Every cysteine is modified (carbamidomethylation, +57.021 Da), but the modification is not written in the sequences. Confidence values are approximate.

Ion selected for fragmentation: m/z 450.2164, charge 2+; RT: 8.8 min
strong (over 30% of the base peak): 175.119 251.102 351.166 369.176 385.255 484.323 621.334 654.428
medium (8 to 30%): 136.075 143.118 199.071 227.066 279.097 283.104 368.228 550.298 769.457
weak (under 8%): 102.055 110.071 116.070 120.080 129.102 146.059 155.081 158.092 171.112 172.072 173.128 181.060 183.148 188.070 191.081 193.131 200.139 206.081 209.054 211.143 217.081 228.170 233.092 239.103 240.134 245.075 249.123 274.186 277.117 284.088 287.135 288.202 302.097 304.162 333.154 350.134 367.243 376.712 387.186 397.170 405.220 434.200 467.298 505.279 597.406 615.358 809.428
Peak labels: 102.055: Imm-E, 120.080: Imm-F, 136.075: Imm-Y, 158.092: y1-17, 175.119: y1, 251.102: a2, 279.097: b2, 287.135: y2-17, 304.162: y2, 350.134: b3, 434.200: y3-17, 550.298: y4, 621.334: y5
Match: DYAVFER
How sure: moderate, 70%

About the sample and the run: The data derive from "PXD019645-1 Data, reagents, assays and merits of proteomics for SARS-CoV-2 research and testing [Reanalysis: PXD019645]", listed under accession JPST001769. The protein sample was treated with trypsin for digestion. The mass spectrometer used for acquisition was Orbitrap Fusion Lumos.